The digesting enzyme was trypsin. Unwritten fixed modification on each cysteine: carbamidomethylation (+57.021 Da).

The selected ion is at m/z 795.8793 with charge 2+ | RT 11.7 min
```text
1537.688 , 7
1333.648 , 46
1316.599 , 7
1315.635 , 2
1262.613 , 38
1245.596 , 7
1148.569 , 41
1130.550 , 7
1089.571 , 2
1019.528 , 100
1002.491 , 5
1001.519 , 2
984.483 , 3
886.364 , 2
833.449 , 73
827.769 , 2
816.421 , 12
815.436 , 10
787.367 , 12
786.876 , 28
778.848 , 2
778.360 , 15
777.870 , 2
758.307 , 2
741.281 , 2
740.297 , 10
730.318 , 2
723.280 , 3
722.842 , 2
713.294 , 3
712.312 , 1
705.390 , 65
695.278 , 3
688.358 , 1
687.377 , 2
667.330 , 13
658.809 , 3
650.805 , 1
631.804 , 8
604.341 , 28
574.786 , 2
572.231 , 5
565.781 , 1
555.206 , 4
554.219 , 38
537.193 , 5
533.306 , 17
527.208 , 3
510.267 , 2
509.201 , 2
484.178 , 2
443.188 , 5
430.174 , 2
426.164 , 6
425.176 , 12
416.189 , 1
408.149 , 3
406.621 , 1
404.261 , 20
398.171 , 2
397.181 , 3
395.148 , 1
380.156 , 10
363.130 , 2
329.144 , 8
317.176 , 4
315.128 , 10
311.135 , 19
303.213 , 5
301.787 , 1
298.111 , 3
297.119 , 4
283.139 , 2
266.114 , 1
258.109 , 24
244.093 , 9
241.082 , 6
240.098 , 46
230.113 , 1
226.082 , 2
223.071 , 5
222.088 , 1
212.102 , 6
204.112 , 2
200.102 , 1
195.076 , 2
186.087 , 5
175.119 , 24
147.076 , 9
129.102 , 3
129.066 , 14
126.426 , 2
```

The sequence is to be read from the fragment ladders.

The 2+ precursor ion, m/z 795.8793, has neutral mass 1589.744 Da.

In the y series, reading runs from the C-terminus and begins at water plus a proton (19.018):
y1 175.119: +156.101 = R
y2 303.213: +128.094 = K
y3 404.261: +101.048 = T
y4 533.306: +129.045 = E
y5 604.341: +71.035 = A
y6 705.390: +101.049 = T
y7 833.449: +128.059 = Q
y8 1019.528: +186.079 = W
y9 1148.569: +129.041 = E
y10 1262.613: +114.044 = N
y11 1333.648: +71.035 = A
What remains between the final y ion and the whole peptide (MH+)? 257.10 = a gap, perhaps A + W, or C(+57.02) + P, or E + Q

b series, reading in from the N-terminus, initial value a proton (1.007):
b2 258.109: +257.102 = a gap, perhaps A + W, or C(+57.02) + P, or E + Q
b3 329.144: +71.035 = A
b4 443.188: +114.044 = N
b5 572.231: +129.043 = E
b6 758.307: +186.076 = W
b7 886.364: +128.057 = Q

Partial sequence: <gap 257.102>ANEWQTAETKR.

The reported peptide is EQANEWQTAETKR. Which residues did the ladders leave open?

Gap 257.102 -> EQ (257.101)
The whole peptide comes to 1589.743 Da, against 1589.744 measured.

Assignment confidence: firm, 99%
Fragment annotation: 175.12 y1; 303.21 y2; 404.26 y3; 533.31 y4; 604.34 y5; 705.39 y6; 833.45 y7; 1019.53 y8; 510.27 y8^2; 1148.57 y9; 574.79 y9^2; 1262.61 y10; 631.80 y10^2; 1333.65 y11; 667.33 y11^2; 258.11 b2; 329.14 b3; 443.19 b4; 572.23 b5; 758.31 b6; 886.36 b7; 687.38 y6-H2O; 688.36 y6-NH3; 815.44 y7-H2O; 816.42 y7-NH3; 1001.52 y8-H2O; 1002.49 y8-NH3; 1130.55 y9-H2O; 565.78 y9-H2O^2; 1245.60 y10-NH3; 1315.64 y11-H2O; 658.81 y11-NH3^2; 722.84 y12-NH3^2; 240.10 b2-H2O; 241.08 b2-NH3; 311.14 b3-H2O; 425.18 b4-H2O; 426.16 b4-NH3; 554.22 b5-H2O; 555.21 b5-NH3; 740.30 b6-H2O; 741.28 b6-NH3; 230.11 a2; 730.32 a6; 786.88 prec-H2O^2; 787.37 prec-NH3^2; 186.09 int. AN; 200.10 int. QA; 226.08 int. NE-H2O; 244.09 int. NE; 297.12 int. ANE-H2O; 315.13 int. ANE; 430.17 int. NEW